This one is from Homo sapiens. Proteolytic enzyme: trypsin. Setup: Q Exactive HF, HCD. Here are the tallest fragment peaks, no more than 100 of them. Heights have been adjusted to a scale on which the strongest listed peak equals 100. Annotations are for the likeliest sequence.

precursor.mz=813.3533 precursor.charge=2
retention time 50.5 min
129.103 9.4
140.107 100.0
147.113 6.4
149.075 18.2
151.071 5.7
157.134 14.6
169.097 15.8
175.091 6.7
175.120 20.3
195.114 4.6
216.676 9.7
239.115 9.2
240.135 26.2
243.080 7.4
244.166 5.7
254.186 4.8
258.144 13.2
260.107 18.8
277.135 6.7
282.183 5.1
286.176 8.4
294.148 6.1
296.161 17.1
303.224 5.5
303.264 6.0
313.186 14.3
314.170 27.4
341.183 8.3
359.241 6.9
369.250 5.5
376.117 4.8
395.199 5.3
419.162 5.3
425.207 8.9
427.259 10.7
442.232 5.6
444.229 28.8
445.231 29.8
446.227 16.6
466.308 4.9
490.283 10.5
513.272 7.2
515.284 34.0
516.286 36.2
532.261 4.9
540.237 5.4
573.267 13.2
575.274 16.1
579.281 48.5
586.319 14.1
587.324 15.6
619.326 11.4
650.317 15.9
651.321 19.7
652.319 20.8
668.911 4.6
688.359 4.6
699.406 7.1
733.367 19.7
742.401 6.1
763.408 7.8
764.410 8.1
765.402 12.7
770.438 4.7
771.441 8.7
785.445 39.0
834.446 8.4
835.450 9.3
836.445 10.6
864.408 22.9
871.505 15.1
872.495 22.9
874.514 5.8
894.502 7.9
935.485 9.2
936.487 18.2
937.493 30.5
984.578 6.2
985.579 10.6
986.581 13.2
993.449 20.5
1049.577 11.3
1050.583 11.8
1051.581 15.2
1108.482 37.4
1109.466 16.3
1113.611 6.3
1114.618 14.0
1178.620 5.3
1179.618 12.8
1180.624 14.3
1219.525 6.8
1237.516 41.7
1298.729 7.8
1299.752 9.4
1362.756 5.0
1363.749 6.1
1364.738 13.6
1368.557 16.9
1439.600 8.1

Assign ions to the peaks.
y9 1237.516 | y8 1108.482 | b3-H2O 240.135 | y6 864.408 | y7 993.449 | y1 175.120 | y5 733.367 | y10 1368.557 | b2-H2O 169.097 | b3 258.144 | y4 619.326 | y3 490.283 | y11 1439.600 | y2 359.241 | y9-H2O 1219.525

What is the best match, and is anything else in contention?
1) VSAMEDEMNEMK(+56.03)R | fairly high